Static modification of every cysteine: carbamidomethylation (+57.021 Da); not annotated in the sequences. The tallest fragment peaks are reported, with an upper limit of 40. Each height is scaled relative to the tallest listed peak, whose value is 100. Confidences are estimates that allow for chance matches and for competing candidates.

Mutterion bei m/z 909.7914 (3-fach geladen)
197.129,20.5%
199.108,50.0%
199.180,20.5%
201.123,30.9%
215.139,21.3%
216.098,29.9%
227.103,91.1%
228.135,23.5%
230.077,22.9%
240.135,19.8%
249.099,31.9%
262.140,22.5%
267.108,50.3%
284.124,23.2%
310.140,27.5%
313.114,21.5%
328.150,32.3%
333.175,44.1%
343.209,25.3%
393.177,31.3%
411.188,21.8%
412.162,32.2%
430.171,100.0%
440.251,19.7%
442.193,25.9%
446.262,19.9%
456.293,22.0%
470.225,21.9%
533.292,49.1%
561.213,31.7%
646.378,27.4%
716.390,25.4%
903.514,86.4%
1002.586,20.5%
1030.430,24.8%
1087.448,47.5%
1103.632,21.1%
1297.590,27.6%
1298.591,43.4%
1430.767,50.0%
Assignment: EHYMPATAEGPLPETTVGSLLSIADK
ID confidence: 99%
Chemical formula: C120H191N29O41S; Cleavages seen: 14 of 25; Observed mass: 2726.352 Da; Order taken from the database: E1-H2, P5-E9, P11-L12, P13-T15, G18-L20, D25-K26
Assignments:
199.108: internal PE-CO
201.123: internal TV
227.103: internal PE
249.099: b2-H2O
262.140: y2
267.108: b2
284.124: internal EGP
310.140: internal PET-H2O
328.150: internal PET
333.175: y3
412.162: b3-H2O
430.171: b3
442.193: b8-H2O²⁺
446.262: y4
470.225: internal PATAE
533.292: y5
561.213: b4
646.378: y6
903.514: y9
1002.586: y10
1030.430: b9
1087.448: b10
1103.632: y11
1297.590: b12
1298.591: b12 iso1
1430.767: y14

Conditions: Digested with trypsin. Precursors were fragmented using HCD; instrument: Q Exactive.